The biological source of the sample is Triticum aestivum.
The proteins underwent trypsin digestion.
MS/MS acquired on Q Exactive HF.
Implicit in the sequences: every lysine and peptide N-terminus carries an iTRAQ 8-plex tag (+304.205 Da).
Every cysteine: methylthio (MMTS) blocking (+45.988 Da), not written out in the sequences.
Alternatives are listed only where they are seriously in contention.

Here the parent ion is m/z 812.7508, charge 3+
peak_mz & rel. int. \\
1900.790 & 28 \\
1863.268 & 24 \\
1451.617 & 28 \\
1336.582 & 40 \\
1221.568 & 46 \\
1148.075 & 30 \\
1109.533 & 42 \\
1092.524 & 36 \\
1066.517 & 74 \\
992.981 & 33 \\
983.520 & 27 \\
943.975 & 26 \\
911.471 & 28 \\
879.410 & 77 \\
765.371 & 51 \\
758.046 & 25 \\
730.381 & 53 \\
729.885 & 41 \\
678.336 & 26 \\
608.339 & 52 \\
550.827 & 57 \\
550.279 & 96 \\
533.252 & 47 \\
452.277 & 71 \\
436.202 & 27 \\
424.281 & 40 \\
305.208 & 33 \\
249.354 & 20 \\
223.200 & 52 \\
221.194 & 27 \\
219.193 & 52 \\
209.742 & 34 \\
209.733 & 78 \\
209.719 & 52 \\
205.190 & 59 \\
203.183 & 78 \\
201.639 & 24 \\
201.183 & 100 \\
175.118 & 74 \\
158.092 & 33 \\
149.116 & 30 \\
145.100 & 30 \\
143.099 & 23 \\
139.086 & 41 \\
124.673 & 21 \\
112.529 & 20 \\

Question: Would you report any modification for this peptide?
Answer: No modification to report.

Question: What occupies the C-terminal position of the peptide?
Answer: Arginine [R].

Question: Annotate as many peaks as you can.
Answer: 158.092 = y1-NH3, 175.118 = y1, 424.281 = a1, 436.202 = y3-NH3, 452.277 = b1, 533.252 = y4-NH3, 550.279 = y4, 550.827 = b4++, 608.339 = b5++, 678.336 = y5, 729.885 = b7++, 730.381 = b7++ iso1, 765.371 = y6, 879.410 = y7, 943.975 = b11++, 983.520 = b12-H2O++, 992.981 = y14++, 1092.524 = y9, 1221.568 = y10, 1336.582 = y11, 1451.617 = y12

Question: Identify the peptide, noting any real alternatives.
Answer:
1. FTKDDENVNSQPFMR (99%)